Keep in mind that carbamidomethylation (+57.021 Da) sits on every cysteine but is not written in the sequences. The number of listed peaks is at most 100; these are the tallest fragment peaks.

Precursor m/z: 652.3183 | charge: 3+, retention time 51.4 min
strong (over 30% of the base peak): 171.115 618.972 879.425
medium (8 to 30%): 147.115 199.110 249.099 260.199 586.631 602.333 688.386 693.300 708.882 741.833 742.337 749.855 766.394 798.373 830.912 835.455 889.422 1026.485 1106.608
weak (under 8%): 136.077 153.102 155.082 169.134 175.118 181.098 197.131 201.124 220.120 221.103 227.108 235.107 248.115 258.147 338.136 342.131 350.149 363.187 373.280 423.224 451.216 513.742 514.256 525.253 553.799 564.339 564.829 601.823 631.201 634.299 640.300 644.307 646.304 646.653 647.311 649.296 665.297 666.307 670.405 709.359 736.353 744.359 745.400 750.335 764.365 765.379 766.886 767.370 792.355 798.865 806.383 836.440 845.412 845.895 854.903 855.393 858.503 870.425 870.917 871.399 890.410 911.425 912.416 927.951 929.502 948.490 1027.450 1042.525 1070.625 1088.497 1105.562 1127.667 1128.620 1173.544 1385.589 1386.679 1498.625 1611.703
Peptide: QHTTTNVFHFTFMSEK
How sure: almost certain
Mods: none; Molecular formula: C88H127N23O26S; Monoisotopic mass: 1953.9043 Da; Mass error: +14.7 ppm; Cleavages seen: 9 of 15; Stretches of unproven order: Q1-H2, N6-V7, T11-M13, S14-E15
Identified fragments: 147.115: y(1) +K; 363.187: y(3) +SE; 742.337: y(6) +TFM; 889.422: y(7) +F; 1026.485: y(8) +H; 513.742: y(8)++; 1173.544: y(9) +F; 1386.679: y(11) +NV; 744.359: y(12)++ +T; 845.412: y(14)++ +TT; 258.147: y(2)-H2O; 871.399: y(7)-H2O; 248.115: b(2)-H2O; 249.099: b(2)-NH3; 350.149: b(3)-NH3; 665.297: b(6)-H2O; 764.365: b(7)-H2O; 911.425: b(8)-H2O; 912.416: b(8)-NH3; 525.253: b(9)-NH3++; 649.296: b(11)-NH3++; 646.304: prec-H2O+++

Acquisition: Species of origin: Homo sapiens. Sample conditions: strain: HK-2; material: cells; treatment: sodium oxalate. Proteins were subjected to digestion with trypsin. Peptides were fragmented with HCD and the spectra were recorded on Q Exactive.